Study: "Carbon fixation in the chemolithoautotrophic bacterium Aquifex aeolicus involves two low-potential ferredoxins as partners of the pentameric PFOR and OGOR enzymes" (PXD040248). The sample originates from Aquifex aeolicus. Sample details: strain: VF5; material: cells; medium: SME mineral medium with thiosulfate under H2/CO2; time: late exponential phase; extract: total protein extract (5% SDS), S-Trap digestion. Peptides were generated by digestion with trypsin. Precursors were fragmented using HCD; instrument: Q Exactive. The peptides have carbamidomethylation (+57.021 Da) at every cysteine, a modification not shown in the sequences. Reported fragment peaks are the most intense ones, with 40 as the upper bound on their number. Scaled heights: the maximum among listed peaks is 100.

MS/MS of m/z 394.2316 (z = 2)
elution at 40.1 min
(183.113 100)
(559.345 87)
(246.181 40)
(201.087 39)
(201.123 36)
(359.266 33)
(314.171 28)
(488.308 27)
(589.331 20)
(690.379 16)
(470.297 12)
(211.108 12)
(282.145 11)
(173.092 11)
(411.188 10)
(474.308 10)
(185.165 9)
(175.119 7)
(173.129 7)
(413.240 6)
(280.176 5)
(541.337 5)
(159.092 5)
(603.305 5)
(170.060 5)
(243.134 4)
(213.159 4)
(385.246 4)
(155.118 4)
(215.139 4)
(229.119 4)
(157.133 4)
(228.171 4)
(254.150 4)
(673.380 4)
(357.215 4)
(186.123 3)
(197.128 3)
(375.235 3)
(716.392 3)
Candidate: EVAEIVK 50% or EVAELVK 50%
The I/L forms fit the peaks equally well.
What each peak is (best match): 559.345 y5, 246.181 y2, 201.087 internal AE, 201.123 a2, 359.266 y3, 314.171 internal AEI, 488.308 y4, 470.297 y4-H2O, 211.108 b2-H2O, 282.145 b3-H2O, 173.092 internal AE-CO, 411.188 b4-H2O, 185.165 internal IV-CO, 413.240 internal VAEI, 280.176 y5++, 541.337 y5-H2O, 243.134 internal EI, 213.159 internal IV, 215.139 internal EI-CO, 229.119 b2, 228.171 y2-H2O